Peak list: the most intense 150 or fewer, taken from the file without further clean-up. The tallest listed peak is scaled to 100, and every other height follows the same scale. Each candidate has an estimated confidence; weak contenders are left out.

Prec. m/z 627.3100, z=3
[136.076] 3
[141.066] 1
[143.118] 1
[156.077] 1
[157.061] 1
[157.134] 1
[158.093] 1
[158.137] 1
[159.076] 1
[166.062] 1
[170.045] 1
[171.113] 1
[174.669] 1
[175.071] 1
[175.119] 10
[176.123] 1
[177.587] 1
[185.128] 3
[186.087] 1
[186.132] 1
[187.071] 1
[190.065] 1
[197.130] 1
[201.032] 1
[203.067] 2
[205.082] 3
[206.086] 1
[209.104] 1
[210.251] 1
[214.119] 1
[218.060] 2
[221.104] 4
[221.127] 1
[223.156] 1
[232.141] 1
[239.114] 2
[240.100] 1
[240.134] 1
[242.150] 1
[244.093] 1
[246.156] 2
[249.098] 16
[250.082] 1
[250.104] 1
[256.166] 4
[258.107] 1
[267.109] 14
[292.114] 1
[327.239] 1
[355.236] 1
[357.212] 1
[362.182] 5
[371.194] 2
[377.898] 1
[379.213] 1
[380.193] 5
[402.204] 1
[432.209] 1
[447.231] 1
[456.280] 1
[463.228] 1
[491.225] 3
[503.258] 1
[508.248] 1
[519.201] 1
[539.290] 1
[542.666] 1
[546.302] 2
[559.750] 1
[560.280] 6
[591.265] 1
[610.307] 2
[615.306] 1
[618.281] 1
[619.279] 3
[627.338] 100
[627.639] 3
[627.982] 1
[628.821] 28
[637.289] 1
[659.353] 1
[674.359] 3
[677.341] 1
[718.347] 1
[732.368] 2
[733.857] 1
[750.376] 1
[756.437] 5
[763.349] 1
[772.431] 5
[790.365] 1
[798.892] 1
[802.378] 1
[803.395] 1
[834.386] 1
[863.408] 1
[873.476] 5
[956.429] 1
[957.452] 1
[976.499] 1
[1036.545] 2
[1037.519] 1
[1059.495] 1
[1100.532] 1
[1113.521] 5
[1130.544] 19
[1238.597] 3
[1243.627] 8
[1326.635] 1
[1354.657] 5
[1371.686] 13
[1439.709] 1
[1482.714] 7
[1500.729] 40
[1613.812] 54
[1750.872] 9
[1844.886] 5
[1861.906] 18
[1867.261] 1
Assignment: EHLEQLPTEEERVDR
Confidence: 99%
Formula: C78H126N24O30 | Precursor mass error: +0.5 ppm | Explained intensity: 48% | Cleavages seen: 9 of 14
Marked peaks: 158.093 y1-NH3+, 175.119 y1+, 176.123 y1+ 13C, 239.114 a2+, 242.150 int. QL, 249.098 b2-H2O+, 250.104 b2-H2O+ 13C, 258.107 int. EQ, 267.109 b2+, 362.182 b3-H2O+, 371.194 int. LEQ, 380.193 b3+, 402.204 y6++, 491.225 b4-H2O+, 508.248 y8-H2O++, 619.279 b5-H2O+, 637.289 b5+, 674.359 y5+, 677.341 y11-H2O++, 732.368 b6-H2O+, 750.376 b6+, 798.892 y13-NH3++, 803.395 y6+, 1113.521 y9-NH3+, 1130.544 y9+, 1243.627 y10+, 1354.657 y11-NH3+, 1371.686 y11+, 1482.714 y12-H2O+, 1500.729 y12+, 1613.812 y13+, 1750.872 y14+

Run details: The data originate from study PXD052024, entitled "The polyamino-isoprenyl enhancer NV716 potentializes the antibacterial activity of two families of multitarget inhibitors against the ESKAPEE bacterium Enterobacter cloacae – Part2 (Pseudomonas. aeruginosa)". The sample was sourced from Pseudomonas aeruginosa BWHPSA046. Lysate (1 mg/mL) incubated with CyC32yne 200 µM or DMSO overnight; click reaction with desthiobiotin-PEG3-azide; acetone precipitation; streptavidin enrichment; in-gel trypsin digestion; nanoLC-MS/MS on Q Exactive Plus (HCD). Recorded for this sample: strain: PAO1; material: total cell lysate; extract: streptavidin enrichment of desthiobiotin-clicked proteins. Protease: trypsin. Tandem mass spectra were obtained on Q Exactive Plus. The software merged each recognised isotope cluster into one peak at charge 1.